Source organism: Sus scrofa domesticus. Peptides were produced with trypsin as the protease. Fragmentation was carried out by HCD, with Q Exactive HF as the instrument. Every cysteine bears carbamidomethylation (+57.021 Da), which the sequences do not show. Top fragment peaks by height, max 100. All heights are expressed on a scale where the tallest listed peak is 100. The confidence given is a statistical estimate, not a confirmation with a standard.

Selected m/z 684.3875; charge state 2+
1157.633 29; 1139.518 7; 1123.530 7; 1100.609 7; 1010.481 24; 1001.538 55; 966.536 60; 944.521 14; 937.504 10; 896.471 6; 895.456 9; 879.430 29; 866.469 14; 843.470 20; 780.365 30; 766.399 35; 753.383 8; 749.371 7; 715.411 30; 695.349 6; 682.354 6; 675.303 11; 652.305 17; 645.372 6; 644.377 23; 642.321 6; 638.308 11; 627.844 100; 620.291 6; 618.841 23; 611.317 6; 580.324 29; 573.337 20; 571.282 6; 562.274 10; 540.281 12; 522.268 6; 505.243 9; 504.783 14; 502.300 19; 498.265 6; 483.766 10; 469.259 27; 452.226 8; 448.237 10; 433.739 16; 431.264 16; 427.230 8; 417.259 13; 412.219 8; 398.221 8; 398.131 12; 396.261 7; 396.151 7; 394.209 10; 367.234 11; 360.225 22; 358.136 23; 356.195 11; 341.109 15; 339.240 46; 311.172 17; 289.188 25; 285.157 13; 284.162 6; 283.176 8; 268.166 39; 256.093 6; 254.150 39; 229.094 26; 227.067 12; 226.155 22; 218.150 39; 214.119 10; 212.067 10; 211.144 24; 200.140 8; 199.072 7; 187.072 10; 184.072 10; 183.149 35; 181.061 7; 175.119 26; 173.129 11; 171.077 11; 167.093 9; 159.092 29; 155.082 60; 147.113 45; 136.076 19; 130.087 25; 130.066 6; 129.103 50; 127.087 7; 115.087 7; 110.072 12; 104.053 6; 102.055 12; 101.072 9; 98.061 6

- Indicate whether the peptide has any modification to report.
  Nope.

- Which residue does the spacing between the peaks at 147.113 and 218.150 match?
  The gap equals 71.037 and corresponds to alanine (A), which has a residue mass of 71.037.

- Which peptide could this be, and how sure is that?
    LPGVGTQAAAAAAAAK, 99%

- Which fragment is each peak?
  101.072 (immonium Q); 129.103 (y1-H2O); 130.087 (y1-NH3); 147.113 (y1); 183.149 (a2); 200.140 (y2-H2O); 211.144 (b2); 214.119 (internal GVG); 218.150 (y2); 254.150 (internal PGV); 268.166 (b3); 285.157 (internal AAAA); 289.188 (y3); 311.172 (internal PGVG); 339.240 (a4); 360.225 (y4); 367.234 (b4); 412.219 (internal PGVGT); 431.264 (y5); 502.300 (y6); 540.281 (internal PGVGTQ); 573.337 (y7); 618.841 (y15-H2O²⁺); 627.844 (y15²⁺); 644.377 (y8); 715.411 (y9); 843.470 (y10); 866.469 (b10); 937.504 (b11); 944.521 (y11); 1001.538 (y12); 1100.609 (y13); 1157.633 (y14)

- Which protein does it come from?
  Elastin (A0A480JWU6), residues 220 to 235.

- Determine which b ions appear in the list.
  b2, b3, b4, b10 and b11.

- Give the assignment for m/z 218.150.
  The identity of the m/z 218.150 peak is y2: the last 2 residues (AK), charge 1+.

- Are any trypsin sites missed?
  Count: 0.